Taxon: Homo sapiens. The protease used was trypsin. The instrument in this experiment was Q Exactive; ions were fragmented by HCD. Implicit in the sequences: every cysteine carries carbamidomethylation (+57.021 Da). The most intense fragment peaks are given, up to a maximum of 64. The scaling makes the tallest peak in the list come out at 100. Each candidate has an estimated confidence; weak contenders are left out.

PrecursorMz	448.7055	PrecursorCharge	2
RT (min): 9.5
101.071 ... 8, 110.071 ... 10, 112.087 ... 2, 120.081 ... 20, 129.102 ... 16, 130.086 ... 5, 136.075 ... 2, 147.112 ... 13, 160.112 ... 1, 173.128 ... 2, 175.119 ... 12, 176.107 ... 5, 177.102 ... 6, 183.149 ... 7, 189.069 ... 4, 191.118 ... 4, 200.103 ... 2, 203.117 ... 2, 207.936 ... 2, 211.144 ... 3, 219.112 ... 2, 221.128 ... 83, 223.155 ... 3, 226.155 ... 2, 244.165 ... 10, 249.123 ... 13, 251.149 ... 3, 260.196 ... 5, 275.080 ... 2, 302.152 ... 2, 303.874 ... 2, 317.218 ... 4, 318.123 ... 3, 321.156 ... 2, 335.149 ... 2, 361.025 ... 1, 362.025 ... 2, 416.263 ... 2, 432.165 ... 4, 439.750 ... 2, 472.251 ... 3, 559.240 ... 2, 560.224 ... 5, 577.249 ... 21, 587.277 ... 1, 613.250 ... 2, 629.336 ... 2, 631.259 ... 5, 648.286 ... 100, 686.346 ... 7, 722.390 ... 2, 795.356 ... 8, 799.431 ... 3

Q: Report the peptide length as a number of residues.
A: Length: 7 residues.

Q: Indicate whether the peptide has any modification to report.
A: No, nothing to report.

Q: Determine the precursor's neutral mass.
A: It comes to 895.396 Da, via (m/z − 1.00728) × 2.

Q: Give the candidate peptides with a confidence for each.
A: TFAQNCR
ID confidence: firm, 99%

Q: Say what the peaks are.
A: y1 (175.12); y2 (335.15); y4 (577.25); y5 (648.29); y6 (795.36); b2 (249.12); y2-17 (318.12); y3-17 (432.17); y4-18 (559.24); y4-17 (560.22); y5-17 (631.26); b3-18 (302.15); a2 (221.13); internal-FA-28 (191.12); internal-AQ (200.10); internal-FA (219.11); internal-NC (275.08); immonium Q (101.07); immonium R-17 (112.09); immonium F (120.08)

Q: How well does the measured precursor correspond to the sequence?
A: The calculated m/z is 448.7058, so the error is -0.7 ppm.

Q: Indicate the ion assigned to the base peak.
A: The peak at m/z 648.286 is y5: the last 5 residues (AQNCR), charge 1+.